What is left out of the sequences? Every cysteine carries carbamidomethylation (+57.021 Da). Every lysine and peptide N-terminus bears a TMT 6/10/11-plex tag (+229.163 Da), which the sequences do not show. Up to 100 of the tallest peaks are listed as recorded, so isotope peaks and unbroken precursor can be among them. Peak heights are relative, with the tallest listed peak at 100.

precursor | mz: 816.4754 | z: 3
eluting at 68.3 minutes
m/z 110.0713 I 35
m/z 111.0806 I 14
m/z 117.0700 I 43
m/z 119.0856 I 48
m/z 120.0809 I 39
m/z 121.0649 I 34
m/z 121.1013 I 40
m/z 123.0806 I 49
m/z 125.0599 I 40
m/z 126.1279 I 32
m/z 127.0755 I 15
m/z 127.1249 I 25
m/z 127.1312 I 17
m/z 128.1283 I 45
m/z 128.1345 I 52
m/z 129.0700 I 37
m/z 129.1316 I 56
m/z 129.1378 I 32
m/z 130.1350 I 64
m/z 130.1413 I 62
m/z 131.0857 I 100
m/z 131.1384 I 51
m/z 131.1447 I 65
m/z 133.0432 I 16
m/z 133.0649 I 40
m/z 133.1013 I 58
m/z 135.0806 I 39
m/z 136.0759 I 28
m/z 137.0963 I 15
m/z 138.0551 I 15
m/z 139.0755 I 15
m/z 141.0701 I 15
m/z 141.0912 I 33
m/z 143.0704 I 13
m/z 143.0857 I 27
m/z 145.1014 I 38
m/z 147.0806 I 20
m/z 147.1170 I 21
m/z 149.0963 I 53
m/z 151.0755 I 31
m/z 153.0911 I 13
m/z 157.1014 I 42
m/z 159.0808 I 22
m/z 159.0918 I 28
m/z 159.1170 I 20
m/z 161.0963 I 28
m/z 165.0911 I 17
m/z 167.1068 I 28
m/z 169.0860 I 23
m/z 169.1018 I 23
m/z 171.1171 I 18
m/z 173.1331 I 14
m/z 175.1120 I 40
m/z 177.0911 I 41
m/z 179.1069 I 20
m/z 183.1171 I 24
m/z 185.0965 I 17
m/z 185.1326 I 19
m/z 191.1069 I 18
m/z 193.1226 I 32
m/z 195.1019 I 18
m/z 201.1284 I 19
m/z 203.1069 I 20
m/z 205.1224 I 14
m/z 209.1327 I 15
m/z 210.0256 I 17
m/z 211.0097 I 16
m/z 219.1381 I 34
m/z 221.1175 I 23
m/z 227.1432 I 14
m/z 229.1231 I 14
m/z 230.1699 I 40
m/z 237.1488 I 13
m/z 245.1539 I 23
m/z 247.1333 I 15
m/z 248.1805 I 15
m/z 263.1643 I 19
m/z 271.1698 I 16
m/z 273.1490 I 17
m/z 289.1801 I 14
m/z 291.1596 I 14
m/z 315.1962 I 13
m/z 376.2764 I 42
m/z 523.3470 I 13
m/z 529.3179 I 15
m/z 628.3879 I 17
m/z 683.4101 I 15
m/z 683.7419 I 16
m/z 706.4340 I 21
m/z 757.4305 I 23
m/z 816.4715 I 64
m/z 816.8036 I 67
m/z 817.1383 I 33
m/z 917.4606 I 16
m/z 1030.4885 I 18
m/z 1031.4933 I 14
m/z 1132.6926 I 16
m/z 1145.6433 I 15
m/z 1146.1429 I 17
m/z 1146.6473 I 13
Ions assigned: 1132.6926: y_8 | 529.3179: b_3 | 628.3879: b_4 | 757.4305: b_5 | 917.4606: b_6 | 816.4715: parent^3 | 133.0432: Imm-C(cam) | 230.1699: cleaved tag | 126.1279: reporter | 127.1249: reporter | 127.1312: reporter | 128.1283: reporter | 128.1345: reporter | 129.1316: reporter | 129.1378: reporter | 130.1350: reporter | 130.1413: reporter | 131.1384: reporter | 131.1447: reporter | 816.8036: parent^3 isotope | 817.1383: parent^3 2nd isotope
Putative peptide: AEVVECVSLVELTSLKGR (fairly confident, 90%)
Modified residues: only the fixed ones; Formula: C101[13C]8H189N25[15N]2O33S; Calculated mass: 2446.3871 Da; Backbone bonds with an ion: 5 of 17; Measured neutral mass: 2446.404 Da; Order not fixed by the main ion series: A1-V3, V7-V10, E11-R18

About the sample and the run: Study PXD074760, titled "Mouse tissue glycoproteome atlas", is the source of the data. The sample is from Mus musculus. Experimental condition: strain: C57BL/6N; material: small intestine; extract: glycopeptide enriched (ZIC-HILIC); sex: 5 male and 5 female mice plus pooled reference in one TMT set. The proteins underwent trypsin digestion. Recorded with HCD fragmentation (instrument: Orbitrap Exploris 240).